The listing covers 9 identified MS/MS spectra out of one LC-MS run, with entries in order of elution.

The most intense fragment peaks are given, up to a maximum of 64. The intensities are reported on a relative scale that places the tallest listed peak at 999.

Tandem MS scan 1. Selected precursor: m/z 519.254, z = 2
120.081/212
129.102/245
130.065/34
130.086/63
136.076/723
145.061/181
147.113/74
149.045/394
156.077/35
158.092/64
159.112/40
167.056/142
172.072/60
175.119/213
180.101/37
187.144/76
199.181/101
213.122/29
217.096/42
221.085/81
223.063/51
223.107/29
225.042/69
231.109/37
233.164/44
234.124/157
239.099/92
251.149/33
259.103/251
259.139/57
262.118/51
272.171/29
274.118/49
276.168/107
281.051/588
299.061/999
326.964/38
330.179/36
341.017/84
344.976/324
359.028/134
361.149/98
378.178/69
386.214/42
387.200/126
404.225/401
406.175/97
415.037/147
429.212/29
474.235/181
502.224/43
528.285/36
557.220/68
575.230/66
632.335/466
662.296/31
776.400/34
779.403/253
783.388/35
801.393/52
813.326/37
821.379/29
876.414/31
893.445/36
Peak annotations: 175.12 y1 +R | 276.17 y2 +T | 404.23 y3 +Q | 632.34 y5 +ID | 779.40 y6 +F | 893.45 y7 +N | 145.06 b2 +SG | 259.10 b3 +N | 406.18 b4 +F | 158.09 y1-NH3 | 259.14 y2-NH3 | 386.21 y3-H2O | 387.20 y3-NH3 | 876.41 y7-NH3 | 502.22 b5-NH3 | 231.11 a3 | 378.18 a4 | 120.08 immonium F
ID: SGNFIDQTR
Match probability: 99%
Runners-up: nothing close
Stretches of unproven order: S1-G2, I5-D6

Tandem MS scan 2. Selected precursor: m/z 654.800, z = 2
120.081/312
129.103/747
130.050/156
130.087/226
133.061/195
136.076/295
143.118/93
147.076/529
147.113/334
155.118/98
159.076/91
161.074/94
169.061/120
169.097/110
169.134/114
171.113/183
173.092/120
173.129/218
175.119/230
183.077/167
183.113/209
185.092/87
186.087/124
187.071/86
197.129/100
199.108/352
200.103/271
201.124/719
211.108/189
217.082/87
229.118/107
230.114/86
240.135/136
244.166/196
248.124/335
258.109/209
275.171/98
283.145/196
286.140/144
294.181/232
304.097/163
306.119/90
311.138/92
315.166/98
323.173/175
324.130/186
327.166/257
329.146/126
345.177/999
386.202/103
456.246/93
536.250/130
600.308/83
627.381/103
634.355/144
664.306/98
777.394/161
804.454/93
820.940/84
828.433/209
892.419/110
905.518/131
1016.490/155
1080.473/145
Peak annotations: 147.11 y1 +K | 275.17 y3 +GA | 536.25 y5 +NM(+15.99) | 664.31 y6 +Q | 777.39 y7 +L | 892.42 y8 +D | 1080.47 y10 +GM | 229.12 b2 +EV | 286.14 b3 +G | 129.10 y1-H2O | 130.09 y1-NH3 | 600.31 y6-CH4SO | 211.11 b2-H2O | 201.12 a2
ID: EVGMDLQNM(+15.99)GAK
Match probability: 99%
Runners-up: nothing close
Stretches of unproven order: E1-V2, N8-M9, G10-A11

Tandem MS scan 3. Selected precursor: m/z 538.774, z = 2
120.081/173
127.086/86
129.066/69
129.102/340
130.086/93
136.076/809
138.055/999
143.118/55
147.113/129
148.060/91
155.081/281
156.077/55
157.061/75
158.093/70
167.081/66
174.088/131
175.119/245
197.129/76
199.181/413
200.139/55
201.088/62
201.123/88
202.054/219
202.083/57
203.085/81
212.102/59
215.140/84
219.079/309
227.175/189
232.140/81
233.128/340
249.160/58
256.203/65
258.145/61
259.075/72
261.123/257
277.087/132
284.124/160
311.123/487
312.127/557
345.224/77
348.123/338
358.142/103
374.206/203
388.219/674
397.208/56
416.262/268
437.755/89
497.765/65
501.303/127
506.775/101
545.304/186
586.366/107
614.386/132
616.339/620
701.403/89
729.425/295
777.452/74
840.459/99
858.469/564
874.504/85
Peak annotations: 175.12 y1 +R | 232.14 y2 +G | 345.22 y3 +L | 416.26 y4 +A | 545.30 y5 +E | 616.34 y6 +A | 729.43 y7 +I | 858.47 y8 +E | 219.08 b2 +AM(+15.99) | 348.12 b3 +E | 158.09 y1-NH3 | 840.46 y8-H2O | 155.08 b2-CH4SO | 284.12 b3-CH4SO | 397.21 b4-CH4SO | 506.78 precursor-CH4SO++
ID: AM(+15.99)EIAEALGR
Match probability: 99%
Runners-up: nothing close
Stretches of unproven order: A1-M2

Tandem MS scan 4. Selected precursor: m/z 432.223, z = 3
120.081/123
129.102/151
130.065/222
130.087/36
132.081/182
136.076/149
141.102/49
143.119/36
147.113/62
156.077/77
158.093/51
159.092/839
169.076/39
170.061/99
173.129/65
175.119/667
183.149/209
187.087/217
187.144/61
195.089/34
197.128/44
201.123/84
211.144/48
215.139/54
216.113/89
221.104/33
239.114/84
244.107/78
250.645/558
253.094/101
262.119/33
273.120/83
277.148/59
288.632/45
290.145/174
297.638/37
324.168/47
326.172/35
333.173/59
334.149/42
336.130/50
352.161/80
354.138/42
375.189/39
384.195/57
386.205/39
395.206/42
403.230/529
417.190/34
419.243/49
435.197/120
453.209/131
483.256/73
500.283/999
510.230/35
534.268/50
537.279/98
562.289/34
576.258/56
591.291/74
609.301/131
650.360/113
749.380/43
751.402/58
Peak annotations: 175.12 y1 +R | 290.15 y2 +D | 403.23 y3 +L | 500.28 y4 +P | 250.65 y4++ | 352.16 b3 +VDH | 453.21 b4 +T | 609.30 b6 +VG | 158.09 y1-NH3 | 273.12 y2-NH3 | 386.21 y3-NH3 | 483.26 y4-NH3 | 334.15 b3-H2O | 435.20 b4-H2O | 534.27 b5-H2O | 591.29 b6-H2O | 324.17 a3 | 173.13 int(TV-CO) | 183.15 int(PL-CO) | 201.12 int(TV) | 211.14 int(PL) | 216.11 int(GW-CO) | 221.10 int(HT-H2O) | 239.11 int(HT) | 244.11 int(GW) | 253.09 int(DH) | 326.17 int(PLD) | 336.13 int(DHT-H2O) | 354.14 int(DHT) | 395.21 int(HTVG) | 159.09 immonium W
ID: VDHTVGWPLDR
Match probability: 99%
Runners-up: nothing close
Stretches of unproven order: V1-H3, V5-G6

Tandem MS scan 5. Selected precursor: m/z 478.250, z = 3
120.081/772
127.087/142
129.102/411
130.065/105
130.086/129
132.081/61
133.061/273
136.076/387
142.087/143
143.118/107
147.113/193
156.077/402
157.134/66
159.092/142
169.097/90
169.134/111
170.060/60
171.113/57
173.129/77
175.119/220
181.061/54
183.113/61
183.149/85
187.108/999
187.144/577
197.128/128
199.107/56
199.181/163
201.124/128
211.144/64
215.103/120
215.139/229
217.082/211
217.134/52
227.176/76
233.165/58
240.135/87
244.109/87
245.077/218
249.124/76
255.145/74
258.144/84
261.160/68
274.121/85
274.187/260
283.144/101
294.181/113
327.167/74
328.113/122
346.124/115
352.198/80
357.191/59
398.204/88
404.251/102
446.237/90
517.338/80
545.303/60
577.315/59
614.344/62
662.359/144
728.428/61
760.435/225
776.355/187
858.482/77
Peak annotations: 147.11 y1 +K | 404.25 y3 +KE | 517.34 y4 +I | 760.44 y6 +GW | 215.10 b2 +DV | 129.10 y1-H2O | 130.09 y1-NH3 | 258.14 y2-H2O | 187.11 a2 | 328.11 int(DET-H2O) | 346.12 int(DET) | 357.19 int(IGW) | 159.09 immonium W
ID: DVDETIGWIKEK
Match probability: 90%
Runners-up: nothing close
Stretches of unproven order: D1-V2, D3-I6, G7-W8, K10-E11

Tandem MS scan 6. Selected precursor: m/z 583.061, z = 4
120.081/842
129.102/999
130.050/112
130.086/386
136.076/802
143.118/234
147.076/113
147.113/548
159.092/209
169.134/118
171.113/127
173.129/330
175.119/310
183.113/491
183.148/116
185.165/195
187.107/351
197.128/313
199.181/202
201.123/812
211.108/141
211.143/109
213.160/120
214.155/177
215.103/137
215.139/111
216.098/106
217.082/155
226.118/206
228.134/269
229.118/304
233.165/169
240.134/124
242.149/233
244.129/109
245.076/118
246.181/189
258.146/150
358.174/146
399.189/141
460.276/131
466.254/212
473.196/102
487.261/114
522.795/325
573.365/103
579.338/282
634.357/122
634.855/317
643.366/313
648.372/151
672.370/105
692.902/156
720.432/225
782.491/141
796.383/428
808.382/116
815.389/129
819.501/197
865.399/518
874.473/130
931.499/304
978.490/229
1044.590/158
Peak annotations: 147.11 y1 +K | 874.47 y7 | 931.50 y8 +G | 466.25 y8++ | 1044.59 y9 +L | 522.80 y9++ | 579.34 y10++ +L | 643.37 y11++ +Q | 692.90 y12++ +V | 229.12 b2 +EV | 129.10 y1-H2O | 130.09 y1-NH3 | 258.15 y2-H2O | 634.36 y11-H2O++ | 634.86 y11-NH3++ | 211.11 b2-H2O | 796.38 b7-H2O | 399.19 b7-NH3++ | 201.12 a2 | 358.17 int(DKN) | 473.20 int(DKND) | 120.08 immonium F
ID: EVLDKNDMVQLLGPRPFTEK
Match probability: 90%
Runners-up: nothing close
Stretches of unproven order: E1-V2, L3-M8, P14-E19

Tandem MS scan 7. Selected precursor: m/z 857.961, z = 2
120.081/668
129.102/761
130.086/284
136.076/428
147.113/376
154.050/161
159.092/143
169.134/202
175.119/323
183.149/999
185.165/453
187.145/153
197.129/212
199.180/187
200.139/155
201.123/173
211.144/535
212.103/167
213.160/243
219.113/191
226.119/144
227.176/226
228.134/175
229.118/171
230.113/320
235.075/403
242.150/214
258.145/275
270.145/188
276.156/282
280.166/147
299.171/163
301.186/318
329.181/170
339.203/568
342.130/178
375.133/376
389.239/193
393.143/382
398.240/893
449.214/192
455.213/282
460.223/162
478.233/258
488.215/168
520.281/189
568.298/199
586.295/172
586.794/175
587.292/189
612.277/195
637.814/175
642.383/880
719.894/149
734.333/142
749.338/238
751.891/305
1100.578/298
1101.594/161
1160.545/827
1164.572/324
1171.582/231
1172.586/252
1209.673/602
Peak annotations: 147.11 y1 +K | 276.16 y2 +E | 389.24 y3 +L | 520.28 y4 +M | 1164.57 y10 | 751.89 y13++ +PLQ | 213.16 b2 +IV | 129.10 y1-H2O | 130.09 y1-NH3 | 258.15 y2-H2O | 1100.58 y10-CH4SO | 637.81 y11-H2O++ | 719.89 y13-CH4SO++ | 185.17 a2
ID: IVPLQGAQM(+15.99)LQMLEK
Match probability: 90%
Runners-up: nothing close
Stretches of unproven order: I1-V2, P3-Q5, G6-Q11

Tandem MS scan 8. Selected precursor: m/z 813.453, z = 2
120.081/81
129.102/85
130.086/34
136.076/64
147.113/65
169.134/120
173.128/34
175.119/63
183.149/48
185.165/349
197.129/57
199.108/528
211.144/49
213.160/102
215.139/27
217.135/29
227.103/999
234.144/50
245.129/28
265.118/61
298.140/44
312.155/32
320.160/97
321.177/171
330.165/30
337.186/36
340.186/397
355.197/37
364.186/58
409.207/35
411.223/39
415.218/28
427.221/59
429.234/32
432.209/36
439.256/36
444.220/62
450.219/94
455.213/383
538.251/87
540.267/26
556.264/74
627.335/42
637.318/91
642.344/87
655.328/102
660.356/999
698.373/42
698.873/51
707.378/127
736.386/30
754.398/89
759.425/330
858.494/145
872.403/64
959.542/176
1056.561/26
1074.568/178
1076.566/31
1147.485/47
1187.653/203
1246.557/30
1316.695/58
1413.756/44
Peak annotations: 147.11 y1 +K | 234.14 y2 +S | 321.18 y3 +S | 450.22 y4 +E | 660.36 y6 +PL | 759.43 y7 +V | 858.49 y8 +V | 959.54 y9 +T | 1074.57 y10 +D | 1187.65 y11 +L | 1316.70 y12 +E | 1413.76 y13 +P | 707.38 y13++ | 213.16 b2 +LV | 439.26 b4 +PE | 129.10 y1-H2O | 130.09 y1-NH3 | 432.21 y4-H2O | 642.34 y6-H2O | 1056.56 y10-H2O | 698.37 y13-H2O++ | 185.17 a2 | 169.13 int(VP-CO) | 183.15 int(PL-CO) | 197.13 int(VP) | 199.11 int(PE-CO) | 211.14 int(PL) | 227.10 int(PE) | 312.16 int(LDT-H2O) | 330.17 int(LDT) | 340.19 int(PEL) | 415.22 int(DTVV) | 427.22 int(PLES) | 429.23 int(LDTV) | 455.21 int(PELD) | 556.26 int(PELDT) | 655.33 int(PELDTV) | 698.87 y13-H2O++ M+1
ID: LVPELDTVVPLESSK
Match probability: 99%
Runners-up: nothing close
Stretches of unproven order: L1-V2, P10-L11

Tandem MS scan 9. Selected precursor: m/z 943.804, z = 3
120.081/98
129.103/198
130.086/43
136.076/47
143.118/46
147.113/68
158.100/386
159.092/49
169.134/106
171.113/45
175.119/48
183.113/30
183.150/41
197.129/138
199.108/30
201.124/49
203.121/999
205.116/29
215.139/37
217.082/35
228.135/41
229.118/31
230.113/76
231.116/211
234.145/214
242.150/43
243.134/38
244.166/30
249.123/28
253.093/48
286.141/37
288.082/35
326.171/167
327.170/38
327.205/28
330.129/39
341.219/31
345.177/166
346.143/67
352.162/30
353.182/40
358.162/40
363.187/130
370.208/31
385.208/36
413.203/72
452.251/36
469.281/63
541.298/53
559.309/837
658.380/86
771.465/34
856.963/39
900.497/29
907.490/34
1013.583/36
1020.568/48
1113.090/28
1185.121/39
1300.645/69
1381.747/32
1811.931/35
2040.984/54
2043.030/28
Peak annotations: 147.11 y1 +K | 234.15 y2 +S | 363.19 y3 +E | 559.31 y5 +PV | 658.38 y6 +V | 771.47 y7 +L | 900.50 y8 +E | 1013.58 y9 +L | 856.96 y14++ | 1113.09 y19++ | 1185.12 y21++ +GS | 231.12 b2 +MV | 346.14 b3 +D | 129.10 y1-H2O | 130.09 y1-NH3 | 345.18 y3-H2O | 541.30 y5-H2O | 203.12 a2 | 169.13 int(VP-CO) | 197.13 int(VP) | 201.12 int(EV-CO) | 215.14 int(IE-CO) | 217.08 int(ES) | 228.14 int(VQ) | 229.12 int(EV) | 243.13 int(IE) | 286.14 int(GEV) | 288.08 int(DDG) | 326.17 int(PVE) | 327.21 int(VQV) | 330.13 int(VDD) | 358.16 int(IED) | 413.20 int(PVES) | 159.09 immonium W
ID: MVDDGSGEVQVWRIEDLELVPVESK
Match probability: 99%
Runners-up: nothing close
Stretches of unproven order: M1-V2, G5-S6, G7-V11, W12-D16, P21-V22

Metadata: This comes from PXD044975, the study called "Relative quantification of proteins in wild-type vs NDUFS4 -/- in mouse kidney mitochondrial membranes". Derived from Mus musculus. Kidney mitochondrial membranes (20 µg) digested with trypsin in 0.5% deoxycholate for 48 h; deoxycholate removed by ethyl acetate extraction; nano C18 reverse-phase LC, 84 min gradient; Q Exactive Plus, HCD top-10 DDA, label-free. The sample: material: kidney mitochondrial membranes; genotype: wild type; health: healthy; time: age 4-5 weeks. For digestion, trypsin was used. The fragments were produced by HCD.